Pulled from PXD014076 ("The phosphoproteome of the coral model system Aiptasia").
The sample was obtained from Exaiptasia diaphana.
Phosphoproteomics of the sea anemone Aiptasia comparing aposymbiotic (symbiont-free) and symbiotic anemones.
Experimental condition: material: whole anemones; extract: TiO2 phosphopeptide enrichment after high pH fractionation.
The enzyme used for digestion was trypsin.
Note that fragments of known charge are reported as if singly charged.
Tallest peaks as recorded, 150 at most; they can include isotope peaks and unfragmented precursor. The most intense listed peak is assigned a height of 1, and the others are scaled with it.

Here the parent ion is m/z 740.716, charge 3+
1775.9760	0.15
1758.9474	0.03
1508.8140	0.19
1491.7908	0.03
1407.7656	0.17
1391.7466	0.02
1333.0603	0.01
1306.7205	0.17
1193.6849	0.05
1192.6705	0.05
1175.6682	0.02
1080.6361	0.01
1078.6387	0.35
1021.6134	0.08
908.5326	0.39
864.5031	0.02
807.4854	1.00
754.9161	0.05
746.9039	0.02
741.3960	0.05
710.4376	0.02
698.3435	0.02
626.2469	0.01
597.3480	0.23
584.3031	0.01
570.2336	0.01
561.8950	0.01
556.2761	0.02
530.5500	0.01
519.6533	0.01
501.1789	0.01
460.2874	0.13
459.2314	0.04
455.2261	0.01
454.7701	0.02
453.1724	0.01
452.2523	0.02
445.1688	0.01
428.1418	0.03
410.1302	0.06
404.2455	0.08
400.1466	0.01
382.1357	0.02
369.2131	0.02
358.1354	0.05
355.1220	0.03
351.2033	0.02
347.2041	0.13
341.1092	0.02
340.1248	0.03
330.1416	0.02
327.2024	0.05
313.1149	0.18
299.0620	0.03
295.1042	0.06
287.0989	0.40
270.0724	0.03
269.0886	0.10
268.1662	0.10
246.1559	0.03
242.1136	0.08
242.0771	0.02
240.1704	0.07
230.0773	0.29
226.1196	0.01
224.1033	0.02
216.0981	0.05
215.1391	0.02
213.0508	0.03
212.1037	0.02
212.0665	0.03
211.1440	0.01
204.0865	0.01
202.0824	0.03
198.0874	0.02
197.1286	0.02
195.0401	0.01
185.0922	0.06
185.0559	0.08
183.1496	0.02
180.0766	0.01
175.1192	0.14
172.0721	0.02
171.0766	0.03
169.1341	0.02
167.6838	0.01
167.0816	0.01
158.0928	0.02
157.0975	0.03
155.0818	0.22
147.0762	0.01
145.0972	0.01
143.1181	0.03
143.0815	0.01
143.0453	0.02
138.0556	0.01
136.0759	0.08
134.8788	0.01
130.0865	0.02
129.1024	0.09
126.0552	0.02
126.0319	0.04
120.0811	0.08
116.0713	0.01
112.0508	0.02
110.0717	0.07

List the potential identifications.
DNGASPGITTNNGLTPLHLTAR
Confidence in the match: 99%

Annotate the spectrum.
y1	175.1192
y2	246.1559
y3	347.2041
y4	460.2874
y5	597.3480
y6	710.4376
y7	807.4854
y7++	404.2455
y8	908.5326
y8++	454.7701
y9	1021.6134
y10	1078.6387
y11	1192.6705
y12	1306.7205
y13	1407.7656
y14	1508.8140
y14++	754.9161
y17	1775.9760
b2	230.0773
b3	287.0989
b4	358.1354
b5	445.1688
y1-NH3	158.0928
y14-NH3	1491.7908
y17-NH3	1758.9474
b2-H2O	212.0665
b2-NH3	213.0508
b3-H2O	269.0886
b3-NH3	270.0724
b4-H2O	340.1248
b4-NH3	341.1092
b5-NH3	428.1418
a2	202.0824
a4	330.1416
int PG	155.0818
int SP-CO	157.0975
int SP-H2O	167.0816
int NG	172.0721
int PL-CO	183.1496
int SP	185.0922
int IT-H2O	197.1286
int TN-H2O	198.0874
int PL	211.1440
int IT	215.1391
int TN	216.0981
int SPG-H2O	224.1033
int SPG	242.1136
int PGI	268.1662
int PGIT	369.2131
int PGITTN	584.3031
H immonium	110.0717

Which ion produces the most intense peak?
It is y7 at m/z 807.4854: the last 7 residues (PLHLTAR), charge 1+.

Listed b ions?
b2, b3, b4 and b5.

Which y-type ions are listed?
y1, y2, y3, y4, y5, y6, y7, y8, y9, y10, y11, y12, y13, y14 and y17.

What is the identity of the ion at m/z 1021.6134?
That's y9 at m/z 1021.6134, in other words the last 9 residues (LTPLHLTAR), charge 1+.